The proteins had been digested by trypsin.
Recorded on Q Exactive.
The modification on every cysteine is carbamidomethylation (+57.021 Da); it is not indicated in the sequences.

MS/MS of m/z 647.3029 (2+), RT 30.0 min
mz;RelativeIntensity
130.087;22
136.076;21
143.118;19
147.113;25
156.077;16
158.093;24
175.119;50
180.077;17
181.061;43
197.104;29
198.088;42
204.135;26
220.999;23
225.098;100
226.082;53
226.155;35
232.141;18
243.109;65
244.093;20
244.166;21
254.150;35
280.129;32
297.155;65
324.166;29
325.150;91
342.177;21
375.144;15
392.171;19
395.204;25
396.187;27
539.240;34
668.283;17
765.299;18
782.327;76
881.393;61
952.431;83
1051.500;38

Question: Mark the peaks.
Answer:
| m/z | ion |
|---|---|
| 175.119 | y1+ +R |
| 232.141 | y2+ +G |
| 392.171 | y3+ +C |
| 539.240 | y4+ +F |
| 668.283 | y5+ +E |
| 782.327 | y6+ +N |
| 881.393 | y7+ +V |
| 952.431 | y8+ +A |
| 1051.500 | y9+ +V |
| 243.109 | b2+ +QN |
| 342.177 | b3+ +V |
| 158.093 | y1-NH3+ |
| 375.144 | y3-NH3+ |
| 765.299 | y6-NH3+ |
| 225.098 | b2-H2O+ |
| 226.082 | b2-NH3+ |
| 324.166 | b3-H2O+ |
| 325.150 | b3-NH3+ |
| 395.204 | b4-H2O+ |
| 396.187 | b4-NH3+ |
| 244.093 | int(NE) |

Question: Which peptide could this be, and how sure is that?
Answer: QNVAVNEFCGR, very high

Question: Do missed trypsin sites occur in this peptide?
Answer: Missed cleavages: none.

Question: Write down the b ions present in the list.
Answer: b2 and b3.